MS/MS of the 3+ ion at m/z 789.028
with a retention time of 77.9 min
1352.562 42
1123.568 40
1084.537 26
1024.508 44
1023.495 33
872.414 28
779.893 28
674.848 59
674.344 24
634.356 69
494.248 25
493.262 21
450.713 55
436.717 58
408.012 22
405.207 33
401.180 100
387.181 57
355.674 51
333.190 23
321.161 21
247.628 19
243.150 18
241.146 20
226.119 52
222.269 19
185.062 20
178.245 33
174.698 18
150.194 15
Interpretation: REAHFC(cam)VLAENC(cam)DEPQYVK
Assignment confidence: 90%
Mods: carbamidomethylation on C6 and carbamidomethylation on C12
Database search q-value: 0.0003
Taxon: Caenorhabditis elegans
Precursor neutral mass: 2364.062 Da
Order taken from the database: R1-H4, L8-A9, E10-E14, P15-K19
Fragment ions:
401.180  b6(2+)
634.356  y5
450.713  b7(2+)
1084.537  b9
494.248  b4
321.161  b5(2+)
247.628  b4(2+)

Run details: Sample: Caenorhabditis elegans. Sample details: material: whole body; genotype: wild type; treatment: Escherichia coli OP50 (control); time: 12 h post L4 (young adult); medium: peptone-free medium plates. Digestion enzyme: trypsin. Instrument = Orbitrap Fusion Lumos; fragmentation = HCD.